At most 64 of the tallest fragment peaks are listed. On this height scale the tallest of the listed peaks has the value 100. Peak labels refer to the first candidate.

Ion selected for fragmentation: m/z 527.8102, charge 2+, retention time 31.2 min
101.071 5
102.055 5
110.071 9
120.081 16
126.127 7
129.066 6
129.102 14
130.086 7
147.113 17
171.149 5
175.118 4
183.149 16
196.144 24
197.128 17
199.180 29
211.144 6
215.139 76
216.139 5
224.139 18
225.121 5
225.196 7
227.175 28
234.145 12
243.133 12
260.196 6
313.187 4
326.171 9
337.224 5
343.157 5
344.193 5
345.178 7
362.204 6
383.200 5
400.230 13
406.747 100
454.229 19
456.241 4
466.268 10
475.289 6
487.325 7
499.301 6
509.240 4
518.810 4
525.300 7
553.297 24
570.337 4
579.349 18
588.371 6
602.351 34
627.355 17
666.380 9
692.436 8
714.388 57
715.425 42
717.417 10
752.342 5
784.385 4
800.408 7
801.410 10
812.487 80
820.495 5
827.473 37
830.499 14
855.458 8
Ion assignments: y7²⁺ = 406.747 | y7 = 812.487 | a2 = 215.139 | y5 = 602.351 | int PLDQV = 553.297 | int PLDQ = 454.229 | y1 = 147.113 | int IP-CO = 183.149 | y1-H2O = 129.102 | b2 = 243.133 | int PLD = 326.171 | int PLDQVL = 666.380 | y4 = 487.325 | y1-NH3 = 130.086 | int IP = 211.144 | y2 = 260.196 | imm. Q = 101.071 | b2-H2O = 225.121 | a1 = 102.055 | precursor-H2O²⁺ = 518.810 | int LDQV = 456.241
Candidate sequences:
1) EIPLDQVLK 99%
Calculated mass: 1053.6070 Da
Bond coverage: 5 of 8
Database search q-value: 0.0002
Protein match: DNA topoisomerase (Amuc_0898, B2UQJ6)
Location: 775-783
Precursor neutral mass: 1053.606 Da

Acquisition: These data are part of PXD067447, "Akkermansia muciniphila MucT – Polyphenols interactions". Taxon: Akkermansia muciniphila ATCC BAA-835. Sample conditions: strain: MucT (ATCC BAA-835); material: cells; medium: basal medium; treatment: vehicle control; time: 21 h. Digestion protease: trypsin. The peptide ions were fragmented by HCD; the mass spectrometer was Orbitrap Exploris 480.